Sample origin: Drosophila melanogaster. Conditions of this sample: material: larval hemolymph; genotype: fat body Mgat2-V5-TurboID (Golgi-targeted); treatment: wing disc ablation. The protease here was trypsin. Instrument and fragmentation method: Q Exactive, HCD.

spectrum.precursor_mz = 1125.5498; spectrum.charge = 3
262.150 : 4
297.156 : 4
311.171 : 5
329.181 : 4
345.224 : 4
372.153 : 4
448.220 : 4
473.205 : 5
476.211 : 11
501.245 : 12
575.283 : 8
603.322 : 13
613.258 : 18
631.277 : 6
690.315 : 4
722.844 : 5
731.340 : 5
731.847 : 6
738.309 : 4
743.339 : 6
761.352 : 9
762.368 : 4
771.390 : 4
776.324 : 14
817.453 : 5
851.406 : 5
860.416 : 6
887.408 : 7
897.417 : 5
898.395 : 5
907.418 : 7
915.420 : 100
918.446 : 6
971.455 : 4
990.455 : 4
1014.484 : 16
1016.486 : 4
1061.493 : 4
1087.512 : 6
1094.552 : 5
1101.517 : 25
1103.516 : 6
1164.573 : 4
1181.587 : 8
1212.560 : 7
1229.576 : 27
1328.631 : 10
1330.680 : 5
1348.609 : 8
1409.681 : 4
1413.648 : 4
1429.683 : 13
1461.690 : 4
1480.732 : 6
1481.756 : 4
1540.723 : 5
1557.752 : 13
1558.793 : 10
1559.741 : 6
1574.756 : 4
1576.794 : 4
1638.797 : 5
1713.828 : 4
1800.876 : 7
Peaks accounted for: int(VQT-H2O) at 311.17; int(VQT) at 329.18; a5+ at 448.22; b5+ at 476.21; y3+ at 501.25; b6+ at 575.28; y4-NH3+ at 613.26; b7+ at 690.32; b8-H2O+ at 743.34; b8+ at 761.35; b9+ at 860.42; y7-H2O+ at 897.42; y7-NH3+ at 898.40; y7+ at 915.42; y8+ at 1014.48; y9+ at 1101.52; y10-NH3+ at 1212.56; y10+ at 1229.58; y11+ at 1328.63; b14+ at 1348.61; y12+ at 1429.68; b15+ at 1461.69; y13-NH3+ at 1540.72; y13+ at 1557.75; b16+ at 1574.76; y14-H2O+ at 1638.80; y15+ at 1713.83; y16+ at 1800.88
ID: VDFGGVN[+0.9840]AVDSSAQLLSGVQTVQSVPTSEYYR (98%)
Elemental formula: C147H228N38O53
Calculated monoisotopic mass: 3373.6314 Da
Source protein: Fondue, isoform B (fon, Q9VIX7)
Location: 205-236
Taxon: Drosophila melanogaster